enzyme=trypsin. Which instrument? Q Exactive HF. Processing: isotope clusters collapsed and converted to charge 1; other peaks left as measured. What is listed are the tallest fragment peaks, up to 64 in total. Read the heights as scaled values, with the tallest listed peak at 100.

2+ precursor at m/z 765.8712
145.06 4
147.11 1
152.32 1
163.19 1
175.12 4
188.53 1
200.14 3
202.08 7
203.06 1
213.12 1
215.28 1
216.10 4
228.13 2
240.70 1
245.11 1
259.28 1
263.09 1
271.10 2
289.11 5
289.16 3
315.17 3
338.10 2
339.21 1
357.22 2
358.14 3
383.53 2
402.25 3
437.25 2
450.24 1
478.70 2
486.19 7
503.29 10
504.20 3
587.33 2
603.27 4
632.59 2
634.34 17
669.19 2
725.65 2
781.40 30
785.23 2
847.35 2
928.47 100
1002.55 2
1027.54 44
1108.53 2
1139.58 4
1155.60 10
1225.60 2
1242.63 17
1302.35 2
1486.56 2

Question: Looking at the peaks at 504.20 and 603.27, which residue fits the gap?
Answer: A residue mass of 99.07, that of valine (V), matches the observed gap of 99.07.

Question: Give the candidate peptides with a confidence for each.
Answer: SGGSSQVFFMTLNR
Certainty: firm

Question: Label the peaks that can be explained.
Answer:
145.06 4 b2
147.11 1 ?
152.32 1 ?
163.19 1 ?
175.12 4 y1
188.53 1 ?
200.14 3 internal QV-28
202.08 7 b3
203.06 1 ?
213.12 1 ?
215.28 1 ?
216.10 4 internal SQ
228.13 2 internal QV
240.70 1 ?
245.11 1 ?
259.28 1 ?
263.09 1 ?
271.10 2 b4-18
289.11 5 b4
289.16 3 y2
315.17 3 internal SQV
338.10 2 ?
339.21 1 ?
357.22 2 ?
358.14 3 b5-18
383.53 2 ?
402.25 3 y3
437.25 2 ?
450.24 1 ?
478.70 2 ?
486.19 7 b6-18
503.29 10 y4
504.20 3 b6
587.33 2 ?
603.27 4 b7
632.59 2 ?
634.34 17 y5
669.19 2 ?
725.65 2 ?
781.40 30 y6
785.23 2 ?
847.35 2 ?
928.47 100 y7
1002.55 2 ?
1027.54 44 y8
1108.53 2 ?
1139.58 4 ?
1155.60 10 y9
1225.60 2 y10-17
1242.63 17 y10
1302.35 2 ?
1486.56 2 ?

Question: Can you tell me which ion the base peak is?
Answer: The ion y7 accounts for m/z 928.47: the last 7 residues (FFMTLNR), charge 1+.

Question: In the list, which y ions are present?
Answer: y1, y2, y3, y4, y5, y6, y7, y8, y9 and y10.

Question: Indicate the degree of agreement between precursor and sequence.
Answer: Calc. m/z 765.8721, error -1.2 ppm.